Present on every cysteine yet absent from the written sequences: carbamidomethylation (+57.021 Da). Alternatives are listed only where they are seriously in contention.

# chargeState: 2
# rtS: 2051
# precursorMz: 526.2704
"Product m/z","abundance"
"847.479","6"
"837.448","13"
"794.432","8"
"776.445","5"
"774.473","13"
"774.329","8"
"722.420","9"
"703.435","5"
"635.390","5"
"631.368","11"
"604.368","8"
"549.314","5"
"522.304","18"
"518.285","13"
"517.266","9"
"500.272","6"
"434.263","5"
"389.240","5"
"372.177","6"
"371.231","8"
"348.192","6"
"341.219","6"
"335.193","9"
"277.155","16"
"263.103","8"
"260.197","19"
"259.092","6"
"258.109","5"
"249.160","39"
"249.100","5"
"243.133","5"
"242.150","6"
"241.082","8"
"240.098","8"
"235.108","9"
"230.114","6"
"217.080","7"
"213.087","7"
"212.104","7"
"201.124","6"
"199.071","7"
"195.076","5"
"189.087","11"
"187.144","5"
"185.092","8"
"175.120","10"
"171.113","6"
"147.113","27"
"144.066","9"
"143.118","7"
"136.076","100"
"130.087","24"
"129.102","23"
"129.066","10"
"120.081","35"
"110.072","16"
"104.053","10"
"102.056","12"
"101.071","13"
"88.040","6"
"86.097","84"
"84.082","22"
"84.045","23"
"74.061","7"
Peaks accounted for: 147.11 = y1, 260.20 = y2, 389.24 = y3, 518.29 = y4, 631.37 = y5, 794.43 = y6, 258.11 = b2, 129.10 = y1-H2O, 130.09 = y1-NH3, 371.23 = y3-H2O, 500.27 = y4-H2O, 240.10 = b2-H2O, 241.08 = b2-NH3, 774.33 = b6-H2O, 101.07 = a1, 230.11 = a2, 517.27 = precursor-H2O++, 243.13 = int(LE), 259.09 = int(EE), 372.18 = int(LEE), 84.05 = imm E-H2O, 84.08 = imm K-NH3, 86.10 = imm L/I, 102.06 = imm E, 136.08 = imm Y
Interpretation: QEYLEELK (99%)
Modifications: none | Formula: C47H74N10O17 | Monoisotopic mass: 1050.5233 Da | Mass error: +2.8 ppm | Explained intensity: 55% | Order not fixed by the main ion series: Q1-E2
Probable second peptide in the scan: YLAVAVVTSK, charge 2, m/z 525.81; its peaks: 277.16 = b2, 335.19 = y3, 348.19 = b3, 434.26 = y4, 604.37 = y6, 703.44 = y7, 774.47 = y8

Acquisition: The proteins were cleaved with trypsin. Peptides were fragmented with HCD.